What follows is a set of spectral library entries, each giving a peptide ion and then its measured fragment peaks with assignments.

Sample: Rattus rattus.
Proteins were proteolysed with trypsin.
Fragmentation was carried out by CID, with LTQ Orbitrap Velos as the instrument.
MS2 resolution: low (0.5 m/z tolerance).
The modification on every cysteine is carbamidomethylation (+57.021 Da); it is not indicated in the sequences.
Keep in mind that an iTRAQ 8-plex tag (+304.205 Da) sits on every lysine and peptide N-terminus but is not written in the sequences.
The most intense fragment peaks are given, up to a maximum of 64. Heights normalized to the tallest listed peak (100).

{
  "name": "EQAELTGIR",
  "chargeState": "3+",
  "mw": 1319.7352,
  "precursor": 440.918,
  "peak_list": [[488.88, 100.00, "b6++"], [345.31, 82.08, "y3"], [446.32, 73.78, "y4"], [559.33, 56.54, "y5"], [762.46, 51.90, "b4"], [381.88, 51.07, "b4++"], [562.27, 47.58, "b2"], [317.32, 38.21, "b3++"], [633.37, 29.42, "b3"], [541.29, 22.39], [670.44, 21.66, "y6-H2O"], [281.79, 21.34, "b2++"], [688.43, 19.53, "y6"], [508.42, 15.55, "b7-H2O++"], [447.32, 14.07, "y4 iso1"], [560.44, 12.26, "y5 iso1"], [346.29, 12.19], [763.51, 10.59, "b4 iso1"], [741.51, 10.52], [326.59, 10.25], [563.29, 9.80, "b2 iso1"], [201.03, 9.04], [371.45, 8.35, "y7-H2O++"], [480.01, 8.31, "b6-H2O++"], [759.51, 8.12, "y7"], [288.25, 7.83, "y2"], [380.50, 7.82], [280.32, 7.76, "y5++"], [574.01, 7.69], [305.26, 7.23], [271.30, 6.80], [671.55, 6.61, "y6-H2O iso1"], [175.11, 6.46, "y1"], [312.26, 5.83], [689.41, 5.56, "y6 iso1"], [294.15, 4.92], [875.52, 4.91, "b5"], [634.34, 4.89, "b3 iso1"], [367.87, 4.81], [542.36, 4.69], [344.51, 4.59], [329.36, 4.32], [335.77, 4.27], [153.17, 3.97], [373.07, 3.97], [742.57, 3.76], [517.32, 3.53, "b7++"], [406.43, 3.41], [474.92, 3.20], [327.29, 2.97, "y3-H2O"], [761.61, 2.85], [226.24, 2.77], [544.31, 2.76, "b2-H2O"], [456.29, 2.71], [434.31, 2.63, "b1"], [451.35, 2.61], [314.27, 2.51], [397.36, 2.38], [652.36, 2.32], [561.31, 2.16], [760.53, 2.14, "y7 iso1"], [219.26, 2.09], [223.60, 2.08], [466.13, 2.08]]
}
Match confidence: almost certain

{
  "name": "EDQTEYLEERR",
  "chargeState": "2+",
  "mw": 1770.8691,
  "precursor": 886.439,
  "peak_list": [[549.27, 100.00, "b2"], [808.51, 44.07], [854.35, 43.09], [856.41, 37.57], [1597.71, 34.94, "b10"], [1223.66, 33.15, "y9"], [1312.58, 26.12, "b8"], [855.13, 26.03], [1206.58, 24.45, "y9-NH3"], [907.52, 24.13, "b5"], [1598.70, 23.18, "b10 iso1"], [434.29, 21.95, "b1"], [1441.61, 21.63, "b9"], [822.42, 21.30], [847.51, 19.01, "y6-H2O"], [1049.65, 14.25], [550.28, 13.92, "b2 iso1"], [1442.73, 13.66, "b9 iso1"], [1224.64, 11.90, "y9 iso1"], [1313.75, 11.85, "b8 iso1"], [603.43, 11.54, "y9-H2O++"], [691.43, 10.38], [1205.64, 10.37, "y9-H2O"], [1070.50, 10.21, "b6"], [548.36, 9.86, "y8++"], [612.46, 9.77, "y9++"], [1050.57, 9.64], [1467.72, 9.62], [1183.67, 9.50, "b7"], [857.04, 9.35], [1164.54, 9.06], [1189.58, 8.82], [677.44, 8.61, "b3"], [778.41, 8.33, "b4"], [1615.78, 8.18], [1188.64, 7.79], [823.20, 7.78], [1338.70, 7.75, "y10"], [583.38, 7.71], [815.71, 7.48], [331.33, 7.37, "y2"], [838.89, 7.03], [799.36, 6.99, "b10++"], [814.66, 6.93], [837.22, 6.82], [669.92, 6.67, "y10++"], [777.67, 6.62], [709.47, 6.56], [848.55, 6.47, "y6-H2O iso1"], [889.51, 6.43, "b5-H2O"], [1163.64, 6.43], [1032.58, 6.19], [832.30, 5.98], [805.45, 5.97], [1468.77, 5.69], [1067.68, 5.66], [850.27, 5.61], [1078.67, 5.58], [460.44, 5.33, "y3"], [1207.57, 5.24, "y9-NH3 iso1"], [908.55, 5.20, "b5 iso1"], [1031.63, 5.12], [1579.88, 4.73, "b10-H2O"], [1450.68, 4.66]]
}
Match confidence: almost certain